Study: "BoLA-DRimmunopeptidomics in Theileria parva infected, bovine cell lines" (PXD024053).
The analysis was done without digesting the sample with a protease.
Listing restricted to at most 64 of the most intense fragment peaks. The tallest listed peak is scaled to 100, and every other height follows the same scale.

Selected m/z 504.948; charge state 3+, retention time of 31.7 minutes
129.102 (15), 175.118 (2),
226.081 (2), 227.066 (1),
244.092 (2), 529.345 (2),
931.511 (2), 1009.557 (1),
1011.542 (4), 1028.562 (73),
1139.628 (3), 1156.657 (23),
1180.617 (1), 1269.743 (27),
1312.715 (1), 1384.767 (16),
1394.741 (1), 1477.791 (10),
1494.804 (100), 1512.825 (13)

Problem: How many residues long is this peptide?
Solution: It contains 12 residues.

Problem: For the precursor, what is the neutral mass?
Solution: (m/z − 1.00728) × 3 = 1511.822 Da.

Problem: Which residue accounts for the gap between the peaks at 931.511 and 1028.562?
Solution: A gap of 97.051 fits proline (P), residue mass 97.053.

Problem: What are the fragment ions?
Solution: 175.118: y_1 +R, 529.345: y_4 +QII, 931.511: y_7 +MRD, 1028.562: y_8 +P, 1156.657: y_9 +K, 1269.743: y_10 +I, 1384.767: y_11 +D, 244.092: b_2 +QD, 1011.542: y_8-NH3, 1139.628: y_9-NH3, 226.081: b_2-H2O, 227.066: b_2-NH3, 1512.825: precursor

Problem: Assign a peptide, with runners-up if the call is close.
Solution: QDIKPMRDQIIR - 0.99

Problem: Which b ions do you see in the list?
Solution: b2.

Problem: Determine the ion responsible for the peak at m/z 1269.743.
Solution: The peak at m/z 1269.743 belongs to y_10, i.e. the last 10 residues (IKPMRDQIIR), charge 1+.